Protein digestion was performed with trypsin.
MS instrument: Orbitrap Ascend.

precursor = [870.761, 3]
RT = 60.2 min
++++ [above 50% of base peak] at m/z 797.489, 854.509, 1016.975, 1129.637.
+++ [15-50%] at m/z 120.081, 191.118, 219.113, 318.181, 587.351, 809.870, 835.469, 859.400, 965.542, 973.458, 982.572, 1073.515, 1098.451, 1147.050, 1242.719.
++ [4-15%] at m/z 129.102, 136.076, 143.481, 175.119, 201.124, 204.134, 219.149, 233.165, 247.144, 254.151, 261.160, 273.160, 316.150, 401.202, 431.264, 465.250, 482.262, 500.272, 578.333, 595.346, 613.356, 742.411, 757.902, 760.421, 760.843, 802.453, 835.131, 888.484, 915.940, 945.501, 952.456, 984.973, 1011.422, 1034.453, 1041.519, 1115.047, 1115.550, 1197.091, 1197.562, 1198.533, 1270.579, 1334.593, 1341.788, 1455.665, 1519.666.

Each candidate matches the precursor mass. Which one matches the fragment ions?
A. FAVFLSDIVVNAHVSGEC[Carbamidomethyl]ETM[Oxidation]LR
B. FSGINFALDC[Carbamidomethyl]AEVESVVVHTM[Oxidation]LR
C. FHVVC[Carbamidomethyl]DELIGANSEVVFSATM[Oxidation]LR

Final answer: A, FAVFLSDIVVNAHVSGEC[Carbamidomethyl]ETM[Oxidation]LR.

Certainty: very strong
Assigned peaks: 1016.975 is y18^2; 219.113 is b2; 120.081 is immonium F; 1147.050 is y20^2; 191.118 is a2; 1073.515 is y19^2; 318.181 is b3; 1098.451 is y9; 859.400 is y15^2; 809.870 is y14^2; 915.940 is y16^2; 984.973 is y18-CH4SO^2; 1034.453 is y9-CH4SO; 175.119 is y1; 1519.666 is y13; 1115.550 is y20-CH4SO^2 M+1; 431.264 is internal AVFL; 1334.593 is y11; 465.250 is b4; 1041.519 is y19-CH4SO^2; 1455.665 is y13-CH4SO; 316.150 is internal LSD; 1115.047 is y20-CH4SO^2; 578.333 is b5; 1011.422 is y8; 1270.579 is y11-CH4SO